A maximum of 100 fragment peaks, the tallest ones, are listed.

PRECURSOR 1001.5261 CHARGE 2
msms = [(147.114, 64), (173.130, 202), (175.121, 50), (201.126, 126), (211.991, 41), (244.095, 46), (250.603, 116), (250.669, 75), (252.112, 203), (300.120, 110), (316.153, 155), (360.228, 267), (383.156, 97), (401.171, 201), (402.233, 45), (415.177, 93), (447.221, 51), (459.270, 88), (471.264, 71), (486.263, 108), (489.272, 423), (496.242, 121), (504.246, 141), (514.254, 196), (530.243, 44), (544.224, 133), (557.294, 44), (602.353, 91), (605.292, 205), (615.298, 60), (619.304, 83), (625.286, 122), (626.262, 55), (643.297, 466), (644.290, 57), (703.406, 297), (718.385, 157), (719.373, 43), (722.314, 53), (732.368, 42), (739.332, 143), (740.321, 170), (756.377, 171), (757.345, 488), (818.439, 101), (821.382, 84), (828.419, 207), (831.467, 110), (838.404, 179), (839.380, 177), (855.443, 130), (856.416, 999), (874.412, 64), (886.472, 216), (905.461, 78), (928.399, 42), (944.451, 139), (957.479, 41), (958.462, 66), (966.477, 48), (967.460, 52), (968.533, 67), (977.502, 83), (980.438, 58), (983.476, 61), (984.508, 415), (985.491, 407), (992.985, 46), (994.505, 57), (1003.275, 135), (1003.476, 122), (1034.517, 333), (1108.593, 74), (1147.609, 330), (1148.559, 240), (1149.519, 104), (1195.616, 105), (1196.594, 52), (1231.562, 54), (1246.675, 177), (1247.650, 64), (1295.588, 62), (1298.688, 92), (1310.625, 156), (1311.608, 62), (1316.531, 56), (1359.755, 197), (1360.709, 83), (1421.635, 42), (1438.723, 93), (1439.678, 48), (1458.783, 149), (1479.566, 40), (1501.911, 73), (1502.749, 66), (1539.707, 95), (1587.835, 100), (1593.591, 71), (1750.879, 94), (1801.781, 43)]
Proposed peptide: NHYEVLVLGGGSGGITMAAR
Confidence: 0.99
Next best: none found
Modified residues: none | Mass error: +13.7 ppm | Explained intensity: 23% | Backbone bonds with an ion: 9 of 19 | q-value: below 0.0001 | Protein: Sulfide:quinone oxidoreductase, mitochondrial (SQOR, Q9Y6N5) | Residues: 42-61 | Organism: Homo sapiens | Measured neutral mass: 2001.038 Da | Residues whose order the peaks leave open: N1-H2, G10-A19
Ion assignments:
* 175.121 = y(1)+
* 252.112 = b(2)+
* 415.177 = b(3)+
* 544.224 = b(4)+
* 615.298 = a(5)+
* 625.286 = b(5)-H2O+
* 626.262 = b(5)-NH3+
* 643.297 = b(5)+
* 718.385 = b(15)-H2O++
* 756.377 = b(6)+
* 838.404 = b(7)-NH3+
* 855.443 = b(7)+
* 905.461 = b(19)-H2O++
* 968.533 = b(8)+
* 977.502 = y(11)+
* 1034.517 = y(12)+
* 1147.609 = y(13)+
* 1246.675 = y(14)+
* 1359.755 = y(15)+
Probably co-isolated: TVDFTQDSNYLLTGGQDK, charge 2, m/z 1001.49; its peaks: y(1)+ 147.114, b(2)+ 201.126, b(3)+ 316.153, y(5)+ 504.246, y(6)+ 605.292, y(8)+ 831.467, y(11)+ 1195.616

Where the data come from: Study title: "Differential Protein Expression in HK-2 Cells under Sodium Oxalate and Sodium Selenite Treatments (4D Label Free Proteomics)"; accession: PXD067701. Taxon: Homo sapiens. Human proximal tubular HK-2 cells were exposed to sodium oxalate (with sodium selenite also studied) to investigate oxalate-induced injury and ferroptosis by label-free proteomics. These runs hold untreated HK-2 cells and sodium oxalate-treated cells, three replicates each. Recorded for this sample: strain: HK-2; material: cells. Proteolysis was carried out with trypsin. Mass spectrometer: Q Exactive. Fragmentation method: HCD.